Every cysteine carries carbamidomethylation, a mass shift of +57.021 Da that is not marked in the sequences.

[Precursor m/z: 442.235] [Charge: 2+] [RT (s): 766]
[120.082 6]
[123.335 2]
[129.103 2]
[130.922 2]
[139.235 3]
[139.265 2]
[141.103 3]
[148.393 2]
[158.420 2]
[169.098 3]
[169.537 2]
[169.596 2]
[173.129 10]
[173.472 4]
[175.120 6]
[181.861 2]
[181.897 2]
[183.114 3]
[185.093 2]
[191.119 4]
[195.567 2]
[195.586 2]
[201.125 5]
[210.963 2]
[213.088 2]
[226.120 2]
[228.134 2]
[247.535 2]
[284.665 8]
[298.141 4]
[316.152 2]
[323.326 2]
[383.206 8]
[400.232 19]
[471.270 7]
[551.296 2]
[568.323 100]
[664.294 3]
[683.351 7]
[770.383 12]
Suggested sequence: ISDPAPQR
Assignment confidence: secure, 99%
Mods: none
Cleavages seen: 6 of 7
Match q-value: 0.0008
Source protein: 5-methyltetrahydrofolate:corrinoid/iron-sulfur protein co-methyltransferase (acsE, Q1PYX7)
Location: 186-193
Taxon: Kuenenia stuttgartiensis
Neutral mass: 882.455 Da
Termini: one end was not made by the enzyme
Order taken from the database: P6-Q7
Fragment assignments: internal PA-CO = 141.103, internal PA = 169.098, a2 = 173.129, y1 = 175.120, b2-H2O = 183.114, internal DP-CO = 185.093, b2 = 201.125, internal DP = 213.088, internal PQ = 226.120, y5^2+ = 284.665, b3-H2O = 298.141, b3 = 316.152, y3-NH3 = 383.206, y3 = 400.232, y4 = 471.270, y5-NH3 = 551.296, y5 = 568.323, y6 = 683.351, y7 = 770.383

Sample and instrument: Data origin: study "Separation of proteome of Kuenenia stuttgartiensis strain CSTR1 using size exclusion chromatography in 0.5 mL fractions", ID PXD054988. Sampled organism(s): Candidatus Kuenenia stuttgartensis. Conditions of this sample: run type: fraction series; strain: CSTR1; material: cell extract; extract: size exclusion fraction F17 (0.5 mL); fraction: F17. Digest: trypsin. Acquired on Orbitrap Fusion with HCD.